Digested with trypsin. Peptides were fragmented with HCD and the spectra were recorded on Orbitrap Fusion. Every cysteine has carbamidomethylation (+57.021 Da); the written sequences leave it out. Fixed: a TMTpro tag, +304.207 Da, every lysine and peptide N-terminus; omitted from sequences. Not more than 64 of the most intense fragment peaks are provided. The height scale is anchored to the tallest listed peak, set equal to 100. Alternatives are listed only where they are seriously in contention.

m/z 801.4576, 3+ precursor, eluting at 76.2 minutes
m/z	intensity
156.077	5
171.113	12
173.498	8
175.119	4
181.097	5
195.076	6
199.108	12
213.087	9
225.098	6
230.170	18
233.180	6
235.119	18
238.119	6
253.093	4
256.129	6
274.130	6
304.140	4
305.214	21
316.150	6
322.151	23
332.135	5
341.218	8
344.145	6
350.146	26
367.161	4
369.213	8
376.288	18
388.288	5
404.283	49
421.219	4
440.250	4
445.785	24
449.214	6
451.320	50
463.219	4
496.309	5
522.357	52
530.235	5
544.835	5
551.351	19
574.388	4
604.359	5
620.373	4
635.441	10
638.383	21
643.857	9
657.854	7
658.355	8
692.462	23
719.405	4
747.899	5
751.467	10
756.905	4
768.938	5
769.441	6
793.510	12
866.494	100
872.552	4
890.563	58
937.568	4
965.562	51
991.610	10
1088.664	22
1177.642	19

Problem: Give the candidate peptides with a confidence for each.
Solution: VFSLDVPDHPTPTGLAK (confidence 0.99)

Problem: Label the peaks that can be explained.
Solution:
171.113  internal GL
181.097  internal PT-H2O
199.108  internal PT
213.087  internal PD
225.098  internal DH-CO
235.119  internal HP
238.119  internal PTG-H2O
253.093  internal DH
256.129  internal PTG
305.214  intact tag
316.150  internal SLD
350.146  internal PDH
369.213  internal PTGL
376.288  a1+
404.283  b1+
440.250  internal PTGLA
445.785  y6++
449.214  internal VPDH
451.320  y1+
463.219  internal FSLD
496.309  y7++
522.357  y2+
544.835  y8++
551.351  b2+
604.359  y9-H2O++
620.373  b3-H2O+
635.441  y3+
638.383  b3+
657.854  b9++
658.355  b9++ M+1
692.462  y4+
719.405  y11++
747.899  b11-H2O++
751.467  b4+
756.905  b11++
768.938  y12++
769.441  y12++ M+1
793.510  y5+
866.494  b5+
872.552  y6-H2O+
890.563  y6+
937.568  a6+
965.562  b6+
991.610  y7+
1088.664  y8+
1177.642  b8+

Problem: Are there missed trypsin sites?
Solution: It has none.

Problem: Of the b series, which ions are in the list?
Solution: b1, b2, b3, b4, b5, b6, b8, b9 and b11.

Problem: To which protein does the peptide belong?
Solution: RCG59981 (Elfn2, A6HSL8), residues 642 to 658.